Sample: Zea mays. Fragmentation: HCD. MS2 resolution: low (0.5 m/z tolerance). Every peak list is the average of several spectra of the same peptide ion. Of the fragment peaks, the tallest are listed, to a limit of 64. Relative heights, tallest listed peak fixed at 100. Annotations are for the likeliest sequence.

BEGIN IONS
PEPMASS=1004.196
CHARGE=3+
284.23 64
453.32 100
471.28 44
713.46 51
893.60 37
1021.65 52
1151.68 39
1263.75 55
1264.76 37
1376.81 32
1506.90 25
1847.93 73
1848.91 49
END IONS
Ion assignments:
- y2 +HK, 284.23
- y9, 893.60
- y10 +Q, 1021.65
- y12 +LE, 1263.75
- b8, 713.46
- y13 or b15, 1376.81
- y12 M+1, 1264.76
Plausible peptides:
- ALSADLAAVAPIAPDEELLEQEAAGIPAHK (60%)